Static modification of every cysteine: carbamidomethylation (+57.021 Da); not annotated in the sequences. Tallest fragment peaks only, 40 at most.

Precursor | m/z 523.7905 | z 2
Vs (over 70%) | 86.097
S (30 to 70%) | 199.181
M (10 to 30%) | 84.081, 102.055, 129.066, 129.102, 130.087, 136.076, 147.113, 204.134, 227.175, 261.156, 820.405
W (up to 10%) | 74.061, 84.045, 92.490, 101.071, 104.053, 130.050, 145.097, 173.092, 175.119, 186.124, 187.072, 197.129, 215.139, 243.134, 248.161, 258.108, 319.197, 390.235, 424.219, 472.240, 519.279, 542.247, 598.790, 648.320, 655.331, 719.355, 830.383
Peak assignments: [(86.10, "Imm-L/I"), (199.18, "a2"), (129.10, "y1-H2O"), (84.08, "Imm-K-NH3"), (102.06, "Imm-E"), (147.11, "y1"), (820.41, "y8"), (130.09, "y1-NH3"), (227.18, "b2"), (84.05, "Imm-E-H2O"), (74.06, "Imm-T"), (648.32, "y6"), (390.24, "y4"), (145.10, "int(TA-CO)"), (173.09, "int(TA)"), (719.36, "y7"), (319.20, "y3"), (519.28, "y5"), (248.16, "y2"), (197.13, "int(LT-H2O)"), (215.14, "int(LT)")]
Sequence: LLTAEEAATK (prob. 99%)
Formula: C45H79N11O17 | Precursor error: +0.9 ppm | Explained intensity: 70% | Protein: Tropomyosin 1 (TPM1, A0A671XVK0) | Protein positions: 71-80 | Measured neutral mass: 1045.566 Da

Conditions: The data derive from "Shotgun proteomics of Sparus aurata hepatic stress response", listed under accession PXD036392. organism=Sparus aurata. The sample: material: liver; trial: net handling; time: 45 days. Enzyme: trypsin. The experiment used Q Exactive as its mass spectrometer.